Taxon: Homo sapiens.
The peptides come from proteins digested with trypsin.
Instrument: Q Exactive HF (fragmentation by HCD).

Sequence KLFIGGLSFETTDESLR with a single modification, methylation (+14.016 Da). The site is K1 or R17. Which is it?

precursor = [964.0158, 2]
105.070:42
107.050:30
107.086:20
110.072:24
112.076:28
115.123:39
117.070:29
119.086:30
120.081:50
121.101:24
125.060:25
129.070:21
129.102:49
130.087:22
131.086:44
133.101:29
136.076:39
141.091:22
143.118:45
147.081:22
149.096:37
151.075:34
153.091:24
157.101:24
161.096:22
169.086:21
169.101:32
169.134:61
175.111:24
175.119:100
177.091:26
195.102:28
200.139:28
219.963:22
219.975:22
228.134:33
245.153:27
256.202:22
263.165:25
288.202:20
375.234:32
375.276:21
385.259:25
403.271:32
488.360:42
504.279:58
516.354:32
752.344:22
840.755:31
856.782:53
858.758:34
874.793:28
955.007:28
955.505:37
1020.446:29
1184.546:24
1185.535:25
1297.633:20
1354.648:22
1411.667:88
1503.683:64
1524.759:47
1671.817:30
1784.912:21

The site is K1: K(me)LFIGGLSFETTDESLR. Looking at y1 at 175.119, y4 at 504.279 and y13 at 1411.667, the match is with K1, not with R17.

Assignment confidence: 90%
Peak assignments: y1 175.119, y2 288.202, y3 375.234, y4 504.279, y10 1184.546, y11 1297.633, y12 1354.648, y13 1411.667, y14 1524.759, y15 1671.817, y16 1784.912, b2 256.202, b3 403.271, b4 516.354, b3-H2O 385.259, a1 115.123, a3 375.276, a4 488.360, precursor-H2O(2+) 955.007, precursor-NH3(2+) 955.505, internal IGG 228.134, Imm-F 120.081